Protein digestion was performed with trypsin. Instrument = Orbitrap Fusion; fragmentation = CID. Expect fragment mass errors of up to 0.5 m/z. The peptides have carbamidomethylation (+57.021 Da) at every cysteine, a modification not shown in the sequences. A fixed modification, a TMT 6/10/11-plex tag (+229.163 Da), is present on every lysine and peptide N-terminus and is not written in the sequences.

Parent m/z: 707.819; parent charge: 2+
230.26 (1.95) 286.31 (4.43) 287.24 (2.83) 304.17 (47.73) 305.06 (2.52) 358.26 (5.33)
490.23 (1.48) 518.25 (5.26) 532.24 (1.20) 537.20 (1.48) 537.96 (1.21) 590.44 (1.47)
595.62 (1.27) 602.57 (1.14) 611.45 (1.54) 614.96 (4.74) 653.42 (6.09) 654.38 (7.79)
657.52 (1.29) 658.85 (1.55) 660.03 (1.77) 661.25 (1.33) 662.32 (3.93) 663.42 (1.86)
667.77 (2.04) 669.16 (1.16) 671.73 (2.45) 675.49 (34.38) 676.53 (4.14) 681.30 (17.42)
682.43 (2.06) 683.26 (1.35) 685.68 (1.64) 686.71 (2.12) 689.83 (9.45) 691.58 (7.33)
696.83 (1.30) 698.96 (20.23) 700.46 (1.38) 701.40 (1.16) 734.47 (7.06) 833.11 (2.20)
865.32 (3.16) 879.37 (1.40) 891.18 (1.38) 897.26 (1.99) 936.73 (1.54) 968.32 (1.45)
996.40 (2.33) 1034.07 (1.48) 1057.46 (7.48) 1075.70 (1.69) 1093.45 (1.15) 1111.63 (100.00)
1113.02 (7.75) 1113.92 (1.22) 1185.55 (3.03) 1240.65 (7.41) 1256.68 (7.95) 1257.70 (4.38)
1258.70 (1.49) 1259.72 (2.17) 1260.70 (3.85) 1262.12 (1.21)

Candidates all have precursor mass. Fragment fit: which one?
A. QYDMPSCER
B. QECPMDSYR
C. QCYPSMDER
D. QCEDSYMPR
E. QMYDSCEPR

Option C.

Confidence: 99%
Interpreted peaks: 286.31 = y2-H2O, 304.17 = y2, 358.26 = b1, 518.25 = b2, 653.42 = a3, 681.30 = b3, 682.43 = b3+i, 698.96 = prec-H2O^2, 734.47 = y6, 865.32 = b5, 996.40 = b6, 1057.46 = y8, 1111.63 = b7, 1240.65 = b8